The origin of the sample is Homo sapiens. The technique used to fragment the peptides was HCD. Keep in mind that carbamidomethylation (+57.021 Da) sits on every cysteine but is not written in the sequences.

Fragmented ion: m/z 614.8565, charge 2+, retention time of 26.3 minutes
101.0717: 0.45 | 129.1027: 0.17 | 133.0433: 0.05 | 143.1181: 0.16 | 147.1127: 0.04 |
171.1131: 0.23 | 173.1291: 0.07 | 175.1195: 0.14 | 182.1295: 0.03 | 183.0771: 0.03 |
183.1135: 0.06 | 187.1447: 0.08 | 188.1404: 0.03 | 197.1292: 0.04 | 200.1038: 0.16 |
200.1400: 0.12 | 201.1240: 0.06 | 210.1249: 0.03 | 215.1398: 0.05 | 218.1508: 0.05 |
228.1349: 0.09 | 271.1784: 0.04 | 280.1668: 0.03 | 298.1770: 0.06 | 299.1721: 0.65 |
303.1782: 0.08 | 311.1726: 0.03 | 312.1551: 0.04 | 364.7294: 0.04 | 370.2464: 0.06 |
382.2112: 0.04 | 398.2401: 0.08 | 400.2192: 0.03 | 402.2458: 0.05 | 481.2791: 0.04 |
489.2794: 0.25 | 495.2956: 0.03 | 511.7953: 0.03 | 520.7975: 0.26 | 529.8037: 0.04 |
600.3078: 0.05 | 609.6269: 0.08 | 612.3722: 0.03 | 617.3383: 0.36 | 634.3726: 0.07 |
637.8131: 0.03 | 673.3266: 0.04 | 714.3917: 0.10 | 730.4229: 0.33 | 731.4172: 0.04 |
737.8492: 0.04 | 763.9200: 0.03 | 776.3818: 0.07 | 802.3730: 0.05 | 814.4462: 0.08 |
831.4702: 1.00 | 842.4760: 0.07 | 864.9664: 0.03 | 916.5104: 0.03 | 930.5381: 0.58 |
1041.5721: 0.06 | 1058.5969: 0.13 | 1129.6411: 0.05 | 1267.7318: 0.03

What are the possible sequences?
1. VAQVTLQSVQR: high

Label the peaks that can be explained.
101.07 immonium Q
143.12 a2
171.11 b2
173.13 internal VT-CO
175.12 y1
183.11 internal VT-H2O
187.14 internal TL-CO
197.13 internal TL-H2O
200.10 internal AQ
200.14 internal QV-CO
201.12 internal VT
215.14 internal TL
228.13 internal QV
271.18 a3
299.17 b3
303.18 y2
370.25 a4
398.24 b4
400.22 internal AQVT
402.25 y3
481.28 b5-H2O
489.28 y4
520.80 y9-H2O^2+
529.80 y9^2+
600.31 y5-NH3
612.37 b6
617.34 y5
730.42 y6
814.45 y7-NH3
831.47 y7
930.54 y8
1041.57 y9-NH3
1058.60 y9
1129.64 y10

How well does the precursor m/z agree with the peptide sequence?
+4.0 ppm, based on a calculated m/z of 614.8540.

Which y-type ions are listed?
y1, y2, y3, y4, y5, y6, y7, y8, y9 and y10.

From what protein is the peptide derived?
Plectin (PLEC, Q15149), residues 640 to 650.

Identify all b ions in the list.
b2, b3, b4 and b6.